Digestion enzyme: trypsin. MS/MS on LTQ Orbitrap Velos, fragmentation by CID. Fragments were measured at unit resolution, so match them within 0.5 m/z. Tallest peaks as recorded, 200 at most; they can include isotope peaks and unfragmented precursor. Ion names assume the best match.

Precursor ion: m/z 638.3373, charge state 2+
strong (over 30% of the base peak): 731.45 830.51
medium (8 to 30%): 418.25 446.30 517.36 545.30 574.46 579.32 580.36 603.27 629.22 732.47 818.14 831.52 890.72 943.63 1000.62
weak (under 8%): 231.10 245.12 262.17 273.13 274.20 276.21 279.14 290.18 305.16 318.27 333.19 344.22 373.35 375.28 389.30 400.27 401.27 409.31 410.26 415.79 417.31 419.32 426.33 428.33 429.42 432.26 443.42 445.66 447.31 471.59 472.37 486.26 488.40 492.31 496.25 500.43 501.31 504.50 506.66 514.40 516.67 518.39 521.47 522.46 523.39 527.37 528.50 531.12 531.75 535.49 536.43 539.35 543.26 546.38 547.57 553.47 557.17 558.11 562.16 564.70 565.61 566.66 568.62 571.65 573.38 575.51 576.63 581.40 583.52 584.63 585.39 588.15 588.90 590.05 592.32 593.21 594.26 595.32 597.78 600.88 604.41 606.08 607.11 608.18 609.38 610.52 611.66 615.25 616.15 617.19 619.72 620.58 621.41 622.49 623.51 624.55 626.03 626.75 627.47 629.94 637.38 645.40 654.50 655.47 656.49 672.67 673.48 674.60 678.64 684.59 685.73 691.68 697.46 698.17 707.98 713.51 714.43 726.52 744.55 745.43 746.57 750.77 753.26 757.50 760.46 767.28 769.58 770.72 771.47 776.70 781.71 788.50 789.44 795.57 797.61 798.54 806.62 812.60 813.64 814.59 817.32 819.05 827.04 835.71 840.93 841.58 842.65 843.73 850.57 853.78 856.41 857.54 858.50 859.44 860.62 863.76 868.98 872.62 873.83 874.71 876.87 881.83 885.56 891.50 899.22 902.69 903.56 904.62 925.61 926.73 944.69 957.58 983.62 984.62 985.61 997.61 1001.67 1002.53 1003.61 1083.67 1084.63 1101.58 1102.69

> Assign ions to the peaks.
274.20 = y2, 305.16 = a4, 333.19 = b4, 373.35 = y3, 418.25 = a5, 446.30 = b5, 447.31 = b5 M+1, 488.40 = y4, 517.36 = a6, 527.37 = b6-H2O, 528.50 = b6-H2O M+1, 545.30 = b6, 546.38 = b6 M+1, 574.46 = y10^2+, 603.27 = y5 or y11^2+, 629.22 = precursor-H2O^2+, 655.47 = b7-H2O, 673.48 = b7, 674.60 = b7 M+1, 714.43 = y6-NH3, 731.45 = y6, 732.47 = y6 M+1, 788.50 = b8, 789.44 = b8 M+1, 830.51 = y7, 831.52 = y7 M+1, 903.56 = b9, 904.62 = b9 M+1, 943.63 = y8, 944.69 = y8 M+1, 1000.62 = y9, 1001.67 = y9 M+1, 1002.53 = b10, 1003.61 = b10 M+1, 1101.58 = b11, 1102.69 = b11 M+1

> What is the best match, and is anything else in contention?
* AGFGIVQDDVVR (0.99)

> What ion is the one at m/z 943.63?
The ion y8 gives the peak at m/z 943.63; it corresponds to the last 8 residues (IVQDDVVR), charge 1+.

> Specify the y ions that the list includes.
y2, y3, y4, y6, y7, y8, y9 and y10.

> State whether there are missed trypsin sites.
None.

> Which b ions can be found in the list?
b4, b5, b6, b7, b8, b9, b10 and b11.